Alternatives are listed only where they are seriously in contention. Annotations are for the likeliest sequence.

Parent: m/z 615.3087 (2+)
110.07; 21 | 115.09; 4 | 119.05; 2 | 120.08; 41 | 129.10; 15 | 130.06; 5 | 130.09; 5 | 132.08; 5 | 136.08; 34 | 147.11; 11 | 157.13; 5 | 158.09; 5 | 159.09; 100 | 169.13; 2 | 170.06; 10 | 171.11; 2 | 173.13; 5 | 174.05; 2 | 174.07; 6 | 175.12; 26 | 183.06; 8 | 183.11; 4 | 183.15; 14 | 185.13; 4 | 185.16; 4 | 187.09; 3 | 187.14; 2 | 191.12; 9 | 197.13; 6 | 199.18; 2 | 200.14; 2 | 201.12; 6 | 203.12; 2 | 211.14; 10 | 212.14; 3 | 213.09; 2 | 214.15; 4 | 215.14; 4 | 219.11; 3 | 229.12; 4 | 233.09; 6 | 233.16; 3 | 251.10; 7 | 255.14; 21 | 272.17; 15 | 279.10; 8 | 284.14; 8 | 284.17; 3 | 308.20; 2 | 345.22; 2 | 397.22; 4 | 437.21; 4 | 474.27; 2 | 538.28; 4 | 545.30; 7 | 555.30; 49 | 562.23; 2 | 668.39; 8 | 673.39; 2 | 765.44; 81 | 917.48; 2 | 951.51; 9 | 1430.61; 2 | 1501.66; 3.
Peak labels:
y1 +R: 175.12
y2 +P: 272.17
y4 +PW: 555.30
y5 +L: 668.39
y6 +P: 765.44
y7 +W: 951.51
b2 +YD: 279.10
b4 +WP: 562.23
y1-NH3: 158.09
y2-NH3: 255.14
y4-NH3: 538.28
a2: 251.10
int(PL-CO): 183.15
int(PL): 211.14
int(WP): 284.14
int(PLP): 308.20
int(WPL): 397.22
imm. Y: 136.08
imm. W: 159.09
Likeliest peptide: YDWPLPWPR (secure, 99%)
Formula: C62H80N14O13; Calculated monoisotopic mass: 1228.6029 Da; Precursor error: -0.1 ppm; Explained intensity: 62%; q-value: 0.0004; Neutral mass: 1228.603 Da

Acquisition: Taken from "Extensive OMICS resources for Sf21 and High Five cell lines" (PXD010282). Species listed for the study: Spodoptera frugiperda and Trichoplusia ni. Sample conditions: strain: Sf21; material: cells; extract: tryptic peptides, high pH reversed-phase prefractionated; method: MaxQuant Andromeda peak list, HCD FTMS. Proteins were subjected to digestion with trypsin. Charge deconvolution was applied to those fragments whose charge was readable.